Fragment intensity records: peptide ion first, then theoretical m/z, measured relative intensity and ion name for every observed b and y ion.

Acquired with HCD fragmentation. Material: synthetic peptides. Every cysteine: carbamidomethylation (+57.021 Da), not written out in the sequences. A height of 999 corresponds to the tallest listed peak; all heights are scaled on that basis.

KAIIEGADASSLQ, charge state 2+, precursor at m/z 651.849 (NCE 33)
(147.076, 999) <y1>|(200.139, 44) <b2>|(260.160, 187) <y2>
(313.223, 176) <b3>|(342.208, 44) <b7^2>|(347.193, 22) <y3>
(399.721, 154) <b8^2>|(426.307, 241) <b4>|(435.240, 252) <b9^2>
(478.756, 44) <b10^2>|(522.272, 44) <b11^2>|(555.350, 176) <b5>
(578.814, 33) <b12^2>|(612.372, 44) <b6>|(683.409, 165) <b7>
(798.436, 428) <b8>|(869.473, 241) <b9>|(956.505, 165) <b10>
(1043.537, 549) <b11>|(1156.621, 209) <b12>

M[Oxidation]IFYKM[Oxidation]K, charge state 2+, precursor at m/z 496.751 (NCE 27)
(147.113, 80) <y1>|(261.127, 350) <b2>|(294.148, 140) <y2>
(366.691, 120) <y5^2>|(408.195, 170) <b3>|(422.243, 100) <y3>
(423.233, 60) <y6^2>|(571.258, 30) <b4>|(585.307, 260) <y4>
(699.353, 20) <b5>|(732.375, 999) <y5>|(845.459, 80) <y6>

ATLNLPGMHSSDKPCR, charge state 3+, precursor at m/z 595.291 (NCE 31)
(173.092, 110) <b2>|(175.119, 40) <y1>|(400.219, 50) <b4>
(432.202, 60) <y3>|(493.727, 50) <y8^2>|(513.303, 20) <b5>
(560.297, 140) <y4>|(587.758, 80) <y10^2>|(636.285, 999) <y11^2>
(675.324, 20) <y5>|(692.827, 170) <y12^2>|(749.848, 160) <y13^2>
(762.356, 50) <y6>|(806.390, 120) <y14^2>|(849.388, 90) <y7>
(986.447, 60) <y8>|(1271.562, 40) <y11>

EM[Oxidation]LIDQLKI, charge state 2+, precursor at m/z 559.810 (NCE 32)
(132.102, 156) <y1>|(260.197, 610) <y2>|(277.085, 350) <b2>
(373.281, 130) <y3>|(390.169, 208) <b3>|(501.340, 143) <y4>
(616.366, 999) <y5>|(618.280, 52) <b5>|(729.451, 675) <y6>
(746.339, 65) <b6>|(842.535, 856) <y7>

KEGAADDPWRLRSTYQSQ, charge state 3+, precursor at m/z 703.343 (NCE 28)
(147.076, 55) <y1>|(234.108, 37) <y2>|(572.267, 37) <b6>
(687.294, 240) <b7>|(711.368, 999) <y11^2>|(768.881, 130) <y12^2>
(861.913, 37) <y14^2>|(925.943, 351) <y16^2>|(981.477, 37) <b17^2>
(990.464, 333) <y17^2>

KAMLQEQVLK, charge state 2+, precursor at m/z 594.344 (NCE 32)
(147.113, 735) <y1>|(200.139, 264) <b2>|(260.197, 604) <y2>
(331.180, 170) <b3>|(351.186, 75) <b6^2>|(359.265, 132) <y3>
(415.215, 132) <b7^2>|(444.264, 170) <b4>|(464.750, 57) <b8^2>
(487.324, 170) <y4>|(572.323, 113) <b5>|(616.366, 264) <y5>
(701.365, 207) <b6>|(744.425, 471) <y6>|(829.424, 471) <b7>
(857.509, 566) <y7>|(928.492, 622) <b8>|(988.550, 886) <y8>
(1041.576, 321) <b9>|(1059.587, 999) <y9>

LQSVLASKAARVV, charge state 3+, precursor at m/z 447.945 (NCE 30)
(118.086, 100) <y1>|(242.150, 190) <b2>|(322.216, 40) <y6^2>
(365.732, 90) <y7^2>|(401.251, 180) <y8^2>|(444.293, 100) <y4>
(457.793, 280) <y9^2>|(507.327, 60) <y10^2>|(515.330, 390) <y5>
(550.843, 999) <y11^2>|(614.872, 330) <y12^2>|(643.425, 210) <y6>
(730.457, 360) <y7>|(801.494, 260) <y8>|(914.578, 150) <y9>
(1013.647, 30) <y10>

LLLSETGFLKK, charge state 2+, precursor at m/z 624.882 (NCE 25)
(147.113, 120) <y1>|(227.175, 839) <b2>|(275.208, 80) <y2>
(340.259, 170) <b3>|(388.292, 30) <y3>|(427.292, 40) <b4>
(455.256, 70) <y8^2>|(511.798, 949) <y9^2>|(535.360, 20) <y4>
(551.829, 20) <b10^2>|(556.334, 30) <b5>|(568.340, 350) <y10^2>
(592.382, 110) <y5>|(693.429, 210) <y6>|(822.472, 150) <y7>
(861.472, 30) <b8>|(909.504, 779) <y8>|(974.556, 30) <b9>
(1022.588, 999) <y9>|(1102.651, 40) <b10>|(1135.672, 50) <y10>

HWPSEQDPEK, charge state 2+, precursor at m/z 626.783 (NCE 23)
(147.113, 10) <y1>|(324.146, 779) <b2>|(373.208, 170) <y3>
(558.254, 170) <y9^2>|(616.294, 10) <y5>|(880.358, 140) <b7>
(929.421, 999) <y8>|(1106.454, 20) <b9>|(1115.500, 90) <y9>